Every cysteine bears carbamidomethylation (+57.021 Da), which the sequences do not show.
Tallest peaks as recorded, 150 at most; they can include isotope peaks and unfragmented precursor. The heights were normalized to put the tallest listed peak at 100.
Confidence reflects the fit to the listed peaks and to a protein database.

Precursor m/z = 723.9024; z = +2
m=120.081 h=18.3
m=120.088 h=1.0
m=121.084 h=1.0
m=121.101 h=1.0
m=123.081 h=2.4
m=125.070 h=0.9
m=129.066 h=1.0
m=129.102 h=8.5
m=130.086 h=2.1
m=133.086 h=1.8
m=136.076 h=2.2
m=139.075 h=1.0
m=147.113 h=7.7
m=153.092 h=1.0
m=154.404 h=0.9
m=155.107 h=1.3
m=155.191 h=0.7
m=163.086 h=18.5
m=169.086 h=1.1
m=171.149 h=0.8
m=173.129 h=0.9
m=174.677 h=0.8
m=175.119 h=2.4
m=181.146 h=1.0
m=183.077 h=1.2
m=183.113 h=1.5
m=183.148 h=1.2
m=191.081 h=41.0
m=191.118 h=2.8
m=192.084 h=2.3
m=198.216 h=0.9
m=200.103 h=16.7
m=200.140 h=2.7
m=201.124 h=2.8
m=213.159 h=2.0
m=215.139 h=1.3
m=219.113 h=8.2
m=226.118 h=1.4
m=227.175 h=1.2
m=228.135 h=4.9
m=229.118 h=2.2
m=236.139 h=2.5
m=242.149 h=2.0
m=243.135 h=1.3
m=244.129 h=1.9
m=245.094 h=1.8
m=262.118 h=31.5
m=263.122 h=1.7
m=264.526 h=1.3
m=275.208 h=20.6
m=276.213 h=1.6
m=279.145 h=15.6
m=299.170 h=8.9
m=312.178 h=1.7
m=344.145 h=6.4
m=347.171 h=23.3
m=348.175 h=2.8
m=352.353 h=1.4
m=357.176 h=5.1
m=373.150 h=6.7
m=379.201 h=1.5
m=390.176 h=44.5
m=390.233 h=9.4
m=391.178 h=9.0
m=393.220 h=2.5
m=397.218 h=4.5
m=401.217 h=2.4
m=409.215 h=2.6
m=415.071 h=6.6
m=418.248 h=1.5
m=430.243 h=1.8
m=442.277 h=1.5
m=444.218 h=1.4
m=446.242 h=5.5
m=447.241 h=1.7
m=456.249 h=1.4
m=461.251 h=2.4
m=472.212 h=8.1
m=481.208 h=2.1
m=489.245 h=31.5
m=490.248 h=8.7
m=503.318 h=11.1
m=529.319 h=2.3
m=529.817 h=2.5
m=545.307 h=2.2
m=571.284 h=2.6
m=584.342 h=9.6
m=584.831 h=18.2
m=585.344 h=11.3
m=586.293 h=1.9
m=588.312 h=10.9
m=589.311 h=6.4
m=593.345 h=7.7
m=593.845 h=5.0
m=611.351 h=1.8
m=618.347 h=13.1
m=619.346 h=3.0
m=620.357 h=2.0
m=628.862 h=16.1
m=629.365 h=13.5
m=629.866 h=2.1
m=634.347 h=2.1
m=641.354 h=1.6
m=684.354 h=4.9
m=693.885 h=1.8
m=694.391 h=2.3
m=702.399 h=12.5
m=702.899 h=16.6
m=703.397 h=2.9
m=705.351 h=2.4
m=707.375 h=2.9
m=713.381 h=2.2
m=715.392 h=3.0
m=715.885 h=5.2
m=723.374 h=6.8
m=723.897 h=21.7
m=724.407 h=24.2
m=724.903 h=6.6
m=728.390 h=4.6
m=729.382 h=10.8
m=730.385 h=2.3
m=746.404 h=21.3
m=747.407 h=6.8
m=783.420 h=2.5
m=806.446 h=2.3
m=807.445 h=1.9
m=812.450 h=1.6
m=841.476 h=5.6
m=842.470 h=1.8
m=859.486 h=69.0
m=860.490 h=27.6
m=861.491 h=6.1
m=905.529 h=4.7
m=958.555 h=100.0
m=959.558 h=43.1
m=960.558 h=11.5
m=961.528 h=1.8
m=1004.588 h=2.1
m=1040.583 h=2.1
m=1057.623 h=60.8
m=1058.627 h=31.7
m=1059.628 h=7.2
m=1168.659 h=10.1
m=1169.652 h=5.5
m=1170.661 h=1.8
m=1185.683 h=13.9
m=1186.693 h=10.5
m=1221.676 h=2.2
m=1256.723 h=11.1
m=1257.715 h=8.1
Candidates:
1) [+43.0058]-FAQVVLQDLDKK, probability 99%
Elemental formula: C65H107N17O20; Calculated monoisotopic mass: 1445.7878 Da; Precursor error: +1.7 ppm; Species: Homo sapiens; Stretches of unproven order: none
Interpreted peaks: imm. F at 120.08; imm. F isotope at 121.08; y1-H2O at 129.10; y1-NH3 at 130.09; y1 at 147.11; a1 at 163.09; b1 at 191.08; b1 isotope at 192.08; internal AQ at 200.10; internal QV-CO at 200.14; internal DL-CO at 201.12; internal VL at 213.16; internal QV at 228.14; internal DL at 229.12; internal LQ at 242.15; internal DK at 244.13; b2 at 262.12; b2 isotope at 263.12; y2 at 275.21; y2 isotope at 276.21; internal AQV at 299.17; internal DLD at 344.15; internal LQD at 357.18; b3-NH3 at 373.15; b3 at 390.18; y3 at 390.23; b3 isotope at 391.18; y7 2+ at 430.24; a4 at 461.25; b4 at 489.25; b4 isotope at 490.25; y4 at 503.32; y9 2+ at 529.32; y9 2+ isotope at 529.82; b5-NH3 at 571.28; y10-H2O 2+ at 584.34; y10-NH3 2+ at 584.83; b5 at 588.31; b5 isotope at 589.31; y10 2+ at 593.35; y10 2+ isotope at 593.85; y5 at 618.35; y5 isotope at 619.35; y11 2+ at 628.86; y11 2+ isotope at 629.37; y11 2+ 2nd isotope at 629.87; parent-NH3 2+ at 715.39; parent 2+ at 723.90; y6-H2O at 728.39; y6-NH3 at 729.38; y6-NH3 isotope at 730.39; y6 at 746.40; y6 isotope at 747.41; y7-H2O at 841.48; y7 at 859.49; y7 isotope at 860.49; y7 2nd isotope at 861.49; y8 at 958.56; y8 isotope at 959.56; y8 2nd isotope at 960.56; y9 at 1057.62; y9 isotope at 1058.63; y9 2nd isotope at 1059.63; y10-NH3 at 1168.66; y10 at 1185.68; y10 isotope at 1186.69; y11 at 1256.72

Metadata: The sample material stems from Homo sapiens. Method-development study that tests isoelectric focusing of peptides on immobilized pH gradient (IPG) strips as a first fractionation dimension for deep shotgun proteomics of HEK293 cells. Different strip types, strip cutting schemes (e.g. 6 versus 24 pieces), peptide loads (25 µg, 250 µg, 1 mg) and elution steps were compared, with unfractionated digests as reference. Proteins were cut into peptides with trypsin. Fragmentation by HCD.